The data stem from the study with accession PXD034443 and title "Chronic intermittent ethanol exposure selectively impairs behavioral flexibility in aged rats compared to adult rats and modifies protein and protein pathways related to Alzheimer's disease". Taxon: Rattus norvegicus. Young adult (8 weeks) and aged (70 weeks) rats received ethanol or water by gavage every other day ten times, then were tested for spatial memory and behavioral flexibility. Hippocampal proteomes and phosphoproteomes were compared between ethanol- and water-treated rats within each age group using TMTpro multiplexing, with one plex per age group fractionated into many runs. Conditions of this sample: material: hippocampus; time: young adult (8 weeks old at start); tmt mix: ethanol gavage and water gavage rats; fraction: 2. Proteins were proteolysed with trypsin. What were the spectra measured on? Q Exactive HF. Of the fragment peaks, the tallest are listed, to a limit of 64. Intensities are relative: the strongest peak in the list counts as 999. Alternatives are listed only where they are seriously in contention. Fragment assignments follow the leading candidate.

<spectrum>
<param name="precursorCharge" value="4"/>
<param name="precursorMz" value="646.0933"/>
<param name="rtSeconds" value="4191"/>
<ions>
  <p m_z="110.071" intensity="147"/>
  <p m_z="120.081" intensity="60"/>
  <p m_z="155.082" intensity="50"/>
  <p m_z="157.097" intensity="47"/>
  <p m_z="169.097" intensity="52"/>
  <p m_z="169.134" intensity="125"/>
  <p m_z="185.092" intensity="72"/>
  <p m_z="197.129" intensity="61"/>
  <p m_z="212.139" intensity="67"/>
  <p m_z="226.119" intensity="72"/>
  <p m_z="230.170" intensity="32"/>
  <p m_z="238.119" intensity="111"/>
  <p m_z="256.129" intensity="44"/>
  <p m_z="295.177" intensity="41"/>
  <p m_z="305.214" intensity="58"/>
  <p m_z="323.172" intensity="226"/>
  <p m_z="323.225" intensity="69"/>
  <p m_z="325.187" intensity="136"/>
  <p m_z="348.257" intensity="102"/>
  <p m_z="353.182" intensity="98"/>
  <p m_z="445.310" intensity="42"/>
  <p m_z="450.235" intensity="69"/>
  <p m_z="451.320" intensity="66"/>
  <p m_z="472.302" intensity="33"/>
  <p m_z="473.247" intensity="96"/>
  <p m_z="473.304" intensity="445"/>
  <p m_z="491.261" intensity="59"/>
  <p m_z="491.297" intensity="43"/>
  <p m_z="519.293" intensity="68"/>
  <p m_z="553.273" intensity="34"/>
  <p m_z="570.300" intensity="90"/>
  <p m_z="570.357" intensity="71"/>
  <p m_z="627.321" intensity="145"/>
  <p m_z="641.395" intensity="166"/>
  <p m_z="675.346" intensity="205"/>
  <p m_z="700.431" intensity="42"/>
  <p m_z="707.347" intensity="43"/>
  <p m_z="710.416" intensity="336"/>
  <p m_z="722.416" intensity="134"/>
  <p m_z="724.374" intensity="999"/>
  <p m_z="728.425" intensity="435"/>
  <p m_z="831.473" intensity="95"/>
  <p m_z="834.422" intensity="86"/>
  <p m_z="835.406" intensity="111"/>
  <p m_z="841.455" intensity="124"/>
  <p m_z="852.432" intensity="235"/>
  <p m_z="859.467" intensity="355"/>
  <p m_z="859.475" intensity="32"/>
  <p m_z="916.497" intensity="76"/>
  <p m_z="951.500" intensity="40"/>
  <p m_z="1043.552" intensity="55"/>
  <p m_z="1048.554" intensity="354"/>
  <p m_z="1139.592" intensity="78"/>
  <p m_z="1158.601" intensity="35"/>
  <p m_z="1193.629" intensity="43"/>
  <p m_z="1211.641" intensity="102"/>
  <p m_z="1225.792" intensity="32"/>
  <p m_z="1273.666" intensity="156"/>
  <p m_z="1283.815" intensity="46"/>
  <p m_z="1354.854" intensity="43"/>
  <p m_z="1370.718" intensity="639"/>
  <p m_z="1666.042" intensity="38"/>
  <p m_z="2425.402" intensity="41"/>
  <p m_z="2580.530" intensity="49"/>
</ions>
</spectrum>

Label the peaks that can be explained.
y5 = 473.247 | y6 = 570.300 | y7 = 627.321 | y8 = 724.374 | y9 = 852.432 | y10 = 951.500 | y11 = 1048.554 | y13 = 1273.666 | y14 = 1370.718 | b2 = 473.304 | b3 = 570.357 | b4 = 641.395 | b5 = 728.425 | b6 = 859.467 | b8 = 1043.552 | b10 = 1211.641 | y6-NH3 = 553.273 | y8-NH3 = 707.347 | y9-H2O = 834.422 | y9-NH3 = 835.406 | y12-H2O = 1158.601 | b5-H2O = 710.416 | b6-H2O = 841.455 | b10-H2O = 1193.629 | a2 = 445.310 | a5 = 700.431 | a6 = 831.473 | int PG = 155.082 | int PS-CO = 157.097 | int AP = 169.097 | int PV-CO = 169.134 | int PS = 185.092 | int PV = 197.129 | int PQ = 226.119 | int PAS-H2O = 238.119 | int PAS = 256.129 | int PPQ = 323.172 | int QPV = 325.187 | int PSPA = 353.182 | int PSPAP = 450.235 | int PAPPQ = 491.261 | int PPQPV = 519.293 | cleaved tag = 305.214

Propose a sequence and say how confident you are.
(tmtpro)-PAPASMPSPAPPQPVQPGPPGGSR, probability 99%

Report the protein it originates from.
Rabphilin-3A (Rph3a, P47709), residues 280 to 303.